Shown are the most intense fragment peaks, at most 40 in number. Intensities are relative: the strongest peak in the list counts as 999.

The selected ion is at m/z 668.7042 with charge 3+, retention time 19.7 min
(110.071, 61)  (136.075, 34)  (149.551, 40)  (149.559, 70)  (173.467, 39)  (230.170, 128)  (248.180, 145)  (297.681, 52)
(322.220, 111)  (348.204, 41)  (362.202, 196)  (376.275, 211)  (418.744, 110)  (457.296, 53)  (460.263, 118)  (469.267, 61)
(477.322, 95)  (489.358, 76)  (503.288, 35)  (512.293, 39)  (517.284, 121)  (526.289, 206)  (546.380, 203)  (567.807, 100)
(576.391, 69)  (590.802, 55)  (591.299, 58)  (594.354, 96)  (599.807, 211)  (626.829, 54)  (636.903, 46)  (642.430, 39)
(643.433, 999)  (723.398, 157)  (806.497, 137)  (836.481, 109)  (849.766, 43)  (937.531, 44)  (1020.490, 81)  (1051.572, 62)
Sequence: [+229.1629]-LNHELTNM[+15.9949]YPGLK[+229.1629]
Conf.: very high
Alternatives: none
Modified residues: a TMT 6/10/11-plex tag on the N-terminus, oxidation on M8 and a TMT 6/10/11-plex tag on K13
Chemical formula: C84[13C]8H148N20[15N]2O25S
Theoretical neutral mass: 2003.0916 Da
Intensity explained: 80%
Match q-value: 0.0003
Taxon: Chaetomium thermophilum
Neutral mass: 2003.091 Da
Annotated peaks: y(4) 643.433, b(8)²⁺ 599.807, y(1) 376.275, b(7)²⁺ 526.289, y(3) 546.380, b(4)²⁺ 362.202, b(4) 723.398, y(5) 806.497, whole tag 230.170, b(7)-H2O²⁺ 517.284, b(6)-H2O²⁺ 460.263, y(4)²⁺ 322.220, b(5)²⁺ 418.744, b(5) 836.481, b(3) 594.354, y(2) 489.358, b(7) 1051.572, b(6)²⁺ 469.267, imm(H) 110.071, b(8)-NH3²⁺ 591.299, b(8)-H2O²⁺ 590.802, b(2) 457.296, b(3)²⁺ 297.681, b(6) 937.531, imm(Y) 136.075

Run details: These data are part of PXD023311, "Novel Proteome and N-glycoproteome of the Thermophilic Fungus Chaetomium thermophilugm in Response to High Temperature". Organism(s): Thermochaetoides thermophila. The study asks how the thermophilic fungus Chaetomium thermophilum adapts to high temperature. Mycelia grown for 3 days at the minimum, optimum and maximum growth temperatures (30, 50 and 55 °C) were compared by TMT-labelled quantitative proteomics and HILIC-enriched N-glycoproteomics. Recorded for this sample: strain: CGMCC 3.17990; material: mycelium; medium: CCM medium; time: 3 days growth; temperature: 30, 50 and 55 °C mixed in one TMT set; fraction: 13. Protein cleavage by trypsin. The fragmentation method was HCD, and the measurements were made on Q Exactive Plus.